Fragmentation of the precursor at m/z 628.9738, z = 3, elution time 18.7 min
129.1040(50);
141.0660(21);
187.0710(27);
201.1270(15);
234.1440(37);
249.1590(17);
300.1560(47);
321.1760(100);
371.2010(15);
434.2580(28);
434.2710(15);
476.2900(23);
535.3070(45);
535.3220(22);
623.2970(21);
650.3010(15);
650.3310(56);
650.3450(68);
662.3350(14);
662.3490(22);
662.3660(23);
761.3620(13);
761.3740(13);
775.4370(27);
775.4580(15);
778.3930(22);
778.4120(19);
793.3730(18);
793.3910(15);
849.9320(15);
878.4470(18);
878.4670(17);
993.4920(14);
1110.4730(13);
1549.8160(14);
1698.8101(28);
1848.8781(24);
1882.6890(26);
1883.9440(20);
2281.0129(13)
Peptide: ADLAKYICDNQDTISSK [99%]
Mods: none
Mass error: +3.2 ppm
Explained intensity: 52%
Protein: Albumin (ALB, P02769)
Protein positions: 281-297
Protein's organism: Bos taurus
Precursor neutral mass: 1883.900 Da
Order not shown by the fragments: A1-D2, A4-Y6, D9-N10, S16-K17
Ions assigned:
129.1040(50) [?];
141.0660(21) [?];
187.0710(27) [b2];
201.1270(15) [?];
234.1440(37) [y2];
249.1590(17) [?];
300.1560(47) [b3];
321.1760(100) [y3];
371.2010(15) [?];
434.2580(28) [y4];
434.2710(15) [?];
476.2900(23) [?];
535.3070(45) [y5];
535.3220(22) [?];
623.2970(21) [precursor-NH3+++];
650.3010(15) [?];
650.3310(56) [y6];
650.3450(68) [?];
662.3350(14) [?];
662.3490(22) [b6];
662.3660(23) [?];
761.3620(13) [y7-NH3];
761.3740(13) [?];
775.4370(27) [b7];
775.4580(15) [?];
778.3930(22) [y7];
778.4120(19) [?];
793.3730(18) [y14++];
793.3910(15) [?];
849.9320(15) [y15++];
878.4470(18) [b8];
878.4670(17) [?];
993.4920(14) [?];
1110.4730(13) [y10];
1549.8160(14) [?];
1698.8101(28) [y15];
1848.8781(24) [?];
1882.6890(26) [?];
1883.9440(20) [?];
2281.0129(13) [?]

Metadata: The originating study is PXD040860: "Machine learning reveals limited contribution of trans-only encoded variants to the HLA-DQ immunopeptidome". Sample species: Homo sapiens. Experimental condition: run type: fraction series; strain: IHW09023; material: HLA-homozygous B lymphoblastoid cells; medium: RPMI with 15% fetal bovine serum and sodium pyruvate; extract: HLA-DQ-bound peptides (SPVL3 antibody affinity eluate); fraction: RP-HPLC fraction 21. Data were acquired on peptides that had not been treated with a protease. Instrument: TripleTOF 5600.